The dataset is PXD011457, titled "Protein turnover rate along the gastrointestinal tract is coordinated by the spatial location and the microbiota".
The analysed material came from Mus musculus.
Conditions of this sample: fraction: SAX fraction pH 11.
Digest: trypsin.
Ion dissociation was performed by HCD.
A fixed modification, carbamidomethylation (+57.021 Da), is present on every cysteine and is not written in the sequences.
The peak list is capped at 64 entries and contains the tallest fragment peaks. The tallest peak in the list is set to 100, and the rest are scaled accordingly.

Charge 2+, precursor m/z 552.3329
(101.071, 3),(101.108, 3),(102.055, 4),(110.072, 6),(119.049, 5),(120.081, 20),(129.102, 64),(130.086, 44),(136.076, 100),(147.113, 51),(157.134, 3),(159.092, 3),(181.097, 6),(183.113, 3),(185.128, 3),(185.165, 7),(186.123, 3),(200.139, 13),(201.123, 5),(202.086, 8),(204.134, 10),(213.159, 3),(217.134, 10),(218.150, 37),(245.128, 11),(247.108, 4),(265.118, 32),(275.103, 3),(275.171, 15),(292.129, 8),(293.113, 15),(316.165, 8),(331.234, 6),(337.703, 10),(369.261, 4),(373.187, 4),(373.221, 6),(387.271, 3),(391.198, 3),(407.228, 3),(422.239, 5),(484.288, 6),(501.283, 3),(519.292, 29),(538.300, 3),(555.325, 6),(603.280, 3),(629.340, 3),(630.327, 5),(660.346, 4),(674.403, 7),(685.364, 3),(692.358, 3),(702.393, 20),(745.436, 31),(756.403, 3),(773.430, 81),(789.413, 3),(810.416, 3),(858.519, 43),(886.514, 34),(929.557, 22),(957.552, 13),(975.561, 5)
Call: LVRDAFALAK - 99%
Calculated monoisotopic mass: 1102.6499 Da | Error: +1.2 ppm | Share of listed intensity explained: 62% | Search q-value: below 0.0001 | Protein match: 26S proteasome regulatory subunit 6A (Psmc3, O88685) | Position in protein: 270-279 | Precursor neutral mass: 1102.651 Da | Order not shown by the fragments: L1-V2
Fragment ions: 101.108 -> immonium K, 120.081 -> immonium F, 129.102 -> y1-H2O, 130.086 -> y1-NH3, 147.113 -> y1, 157.134 -> int AL-CO, 185.128 -> int AL, 185.165 -> a2, 200.139 -> y2-H2O, 201.123 -> y2-NH3, 213.159 -> b2, 218.150 -> y2, 275.171 -> y5^2+, 331.234 -> y3, 369.261 -> b3, 484.288 -> b4, 538.300 -> b5-NH3, 555.325 -> b5, 685.364 -> b6-NH3, 702.393 -> b6, 745.436 -> a7, 756.403 -> b7-NH3, 773.430 -> b7, 858.519 -> a8, 886.514 -> b8, 929.557 -> a9, 957.552 -> b9